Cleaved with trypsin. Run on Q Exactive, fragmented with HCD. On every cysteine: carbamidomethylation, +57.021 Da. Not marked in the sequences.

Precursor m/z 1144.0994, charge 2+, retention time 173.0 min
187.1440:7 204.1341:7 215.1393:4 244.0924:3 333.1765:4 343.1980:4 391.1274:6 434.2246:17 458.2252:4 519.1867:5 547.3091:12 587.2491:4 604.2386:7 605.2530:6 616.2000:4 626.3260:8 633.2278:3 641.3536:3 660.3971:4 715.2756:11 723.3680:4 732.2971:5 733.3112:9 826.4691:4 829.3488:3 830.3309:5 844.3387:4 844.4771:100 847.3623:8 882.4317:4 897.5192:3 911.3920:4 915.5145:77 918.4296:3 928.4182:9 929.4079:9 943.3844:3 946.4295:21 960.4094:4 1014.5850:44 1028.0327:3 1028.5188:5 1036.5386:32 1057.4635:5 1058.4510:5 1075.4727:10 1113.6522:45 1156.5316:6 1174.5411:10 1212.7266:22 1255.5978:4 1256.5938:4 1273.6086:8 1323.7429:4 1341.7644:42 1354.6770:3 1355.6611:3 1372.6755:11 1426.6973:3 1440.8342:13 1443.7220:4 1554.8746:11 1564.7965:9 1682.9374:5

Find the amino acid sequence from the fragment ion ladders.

A neutral mass of 2286.184 Da follows from the precursor at m/z 1144.0994 with charge 2+.

y fragments, read from the C-terminus, starting with one water and one proton (19.018):
y2 204.1341: +185.1163 = maybe G + K; order not shown
y3 333.1765: +129.0424 = E
y4 434.2246: +101.0481 = T
y5 547.3091: +113.0845 = L/I
y6 660.3971: +113.0880 = L/I
y8 844.4771: +184.0800 = maybe P + S; order not shown
y9 915.5145: +71.0374 = A
y10 1014.5850: +99.0705 = V
y11 1113.6522: +99.0672 = V
y12 1212.7266: +99.0744 = V
y13 1341.7644: +129.0378 = E
y14 1440.8342: +99.0698 = V
y15 1554.8746: +114.0404 = N
y16 1682.9374: +128.0628 = Q
Spacing between the final y ion and MH+: 604.25 = a gap that this step does not resolve

b ions in order from the N-terminus, measured from a proton (1.007):
b2 215.1393: +214.1320 = maybe L/I + T; order not shown
b3 343.1980: +128.0587 = Q
b4 458.2252: +115.0272 = D
b 847.3623: +389.1371 = a gap that this step does not resolve
b 946.4295: +99.0672 = V
b 1075.4727: +129.0432 = E
b 1174.5411: +99.0684 = V
b 1273.6086: +99.0675 = V
b 1372.6755: +99.0669 = V
b 1443.7220: +71.0465 = A

The complement of y 1682.9374 lies 147.04 from b 458.2252: M(+15.99)

So far the sequence reads <gap 214.1320>QDM(ox)QNVEVVVA<gap 184.0800>LLTE<gap 185.1163>, with masses in place of the unread parts. Read L as L or I.

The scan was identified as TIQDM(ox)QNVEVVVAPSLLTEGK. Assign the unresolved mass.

214.1320 Da is TI, whose residues add up to 214.132.
184.0800 Da is PS, whose residues add up to 184.085.
185.1163 Da is GK, whose residues add up to 185.116.
Its calculated mass is 2286.178 Da, and the precursor gives 2286.184.

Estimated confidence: confident
What each peak is:
mz,ion
187.1440,a2
204.1341,y2
215.1393,b2
244.0924,internal QD
333.1765,y3
343.1980,b3
391.1274,internal QDM(ox)
434.2246,y4
458.2252,b4
519.1867,internal QDM(ox)Q
547.3091,y5
587.2491,b5-H2O
641.3536,internal PSLLTE
660.3971,y6
826.4691,y8-H2O
829.3488,b7-H2O
830.3309,b7-NH3
844.4771,y8
847.3623,b7
882.4317,b8-CH4SO
915.5145,y9
918.4296,a8
928.4182,b8-H2O
929.4079,b8-NH3
946.4295,b8
1014.5850,y10
1028.0327,y19-H2O^2
1028.5188,y19-NH3^2
1057.4635,b9-H2O
1058.4510,b9-NH3
1075.4727,b9
1113.6522,y11
1156.5316,b10-H2O
1174.5411,b10
1212.7266,y12
1255.5978,b11-H2O
1256.5938,b11-NH3
1273.6086,b11
1323.7429,y13-H2O
1341.7644,y13
1354.6770,b12-H2O
1355.6611,b12-NH3
1372.6755,b12
1426.6973,b13-NH3
1440.8342,y14
1443.7220,b13
1554.8746,y15
1682.9374,y16